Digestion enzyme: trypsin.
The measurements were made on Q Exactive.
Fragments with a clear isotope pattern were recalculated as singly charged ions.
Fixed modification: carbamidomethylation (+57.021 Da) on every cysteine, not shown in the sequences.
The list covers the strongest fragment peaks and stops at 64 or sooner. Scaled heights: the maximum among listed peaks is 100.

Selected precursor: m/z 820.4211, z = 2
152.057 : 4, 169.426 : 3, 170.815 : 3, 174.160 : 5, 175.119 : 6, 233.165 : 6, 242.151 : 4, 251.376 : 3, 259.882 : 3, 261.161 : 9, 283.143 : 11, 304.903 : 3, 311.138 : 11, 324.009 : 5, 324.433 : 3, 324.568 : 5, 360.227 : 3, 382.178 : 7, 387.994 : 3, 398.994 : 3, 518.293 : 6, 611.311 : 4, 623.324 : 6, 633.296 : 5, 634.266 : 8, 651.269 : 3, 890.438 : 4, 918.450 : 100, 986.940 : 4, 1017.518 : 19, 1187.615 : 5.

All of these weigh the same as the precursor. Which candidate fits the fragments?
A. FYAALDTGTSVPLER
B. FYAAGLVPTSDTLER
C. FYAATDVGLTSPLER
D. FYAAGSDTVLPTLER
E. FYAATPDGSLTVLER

Option B. Totals of matched b and y ions: 4 for A, 8 for B, 4 for C, 5 for D and 4 for E.

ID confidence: near certain
Ions assigned: 175.119 [y1], 242.151 [internal AGL], 283.143 [a2], 311.138 [b2], 382.178 [b3], 518.293 [y4], 623.324 [b6], 918.450 [y8], 1017.518 [y9], 1187.615 [y11]